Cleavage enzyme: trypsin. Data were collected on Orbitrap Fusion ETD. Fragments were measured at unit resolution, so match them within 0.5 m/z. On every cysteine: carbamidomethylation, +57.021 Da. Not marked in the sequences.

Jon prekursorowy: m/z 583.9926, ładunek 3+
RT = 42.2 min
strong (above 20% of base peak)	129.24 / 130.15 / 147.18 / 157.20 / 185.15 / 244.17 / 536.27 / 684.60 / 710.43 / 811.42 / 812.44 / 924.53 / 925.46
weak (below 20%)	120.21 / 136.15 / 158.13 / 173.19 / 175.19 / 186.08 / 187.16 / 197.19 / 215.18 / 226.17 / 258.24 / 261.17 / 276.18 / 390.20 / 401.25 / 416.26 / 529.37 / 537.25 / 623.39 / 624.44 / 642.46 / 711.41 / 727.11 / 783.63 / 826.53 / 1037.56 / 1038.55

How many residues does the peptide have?
Number of residues: 16.

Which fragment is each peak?
147.18 -> y1, 276.18 -> y2, 536.27 -> y4, 623.39 -> y5, 710.43 -> y6, 811.42 -> y7, 924.53 -> y8, 1037.56 -> y9, 727.11 -> y13++, 783.63 -> y14++, 185.15 -> b2, 826.53 -> b8, 129.24 -> y1-H2O, 258.24 -> y2-H2O, 157.20 -> a2, 136.15 -> Imm-Y, 537.25 -> y4 M+1, 711.41 -> y6 M+1, 812.44 -> y7 M+1, 925.46 -> y8 M+1, 1038.55 -> y9 M+1

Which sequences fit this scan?
* ALLTADKIITSSPYEK | 99%

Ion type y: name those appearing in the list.
y1, y2, y4, y5, y6, y7, y8, y9, y13 and y14.